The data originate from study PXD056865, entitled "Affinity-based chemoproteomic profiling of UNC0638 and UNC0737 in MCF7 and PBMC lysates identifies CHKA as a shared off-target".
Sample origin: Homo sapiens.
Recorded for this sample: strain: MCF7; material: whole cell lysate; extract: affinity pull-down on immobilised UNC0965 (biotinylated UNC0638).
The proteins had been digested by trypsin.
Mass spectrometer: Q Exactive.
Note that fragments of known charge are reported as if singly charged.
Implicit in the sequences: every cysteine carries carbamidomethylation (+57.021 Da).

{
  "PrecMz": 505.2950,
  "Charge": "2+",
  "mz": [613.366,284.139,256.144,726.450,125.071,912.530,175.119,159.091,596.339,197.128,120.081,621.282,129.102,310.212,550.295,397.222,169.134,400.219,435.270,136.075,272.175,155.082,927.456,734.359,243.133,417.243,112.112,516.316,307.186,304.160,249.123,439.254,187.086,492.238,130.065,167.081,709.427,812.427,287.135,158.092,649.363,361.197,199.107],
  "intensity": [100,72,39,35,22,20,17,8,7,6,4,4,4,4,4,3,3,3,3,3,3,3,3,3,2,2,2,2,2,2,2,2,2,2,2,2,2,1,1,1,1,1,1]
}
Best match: PWIPVLER (confidence 99%)
Chemical formula: C49H76N12O11
Precursor error: -0.2 ppm
Cleavages seen: 7 of 7
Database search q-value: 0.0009
Protein: DNA oxidative demethylase ALKBH2 (ALKBH2, Q6NS38)
Protein positions: 133-140
Organism: Homo sapiens
Precursor neutral mass: 1008.575 Da
Order not shown by the fragments: none
Fragment annotation: 175.119 is y_1 | 304.160 is y_2 | 417.243 is y_3 | 516.316 is y_4 | 613.366 is y_5 | 307.186 is y_5²⁺ | 726.450 is y_6 | 912.530 is y_7 | 284.139 is b_2 | 397.222 is b_3 | 158.092 is y_1-NH3 | 287.135 is y_2-NH3 | 400.219 is y_3-NH3 | 596.339 is y_5-NH3 | 709.427 is y_6-NH3 | 256.144 is a_2 | 169.134 is int(PV-CO) | 197.128 is int(PV) | 243.133 is int(LE) | 310.212 is int(IPV) | 439.254 is int(PVLE) | 159.091 is immonium W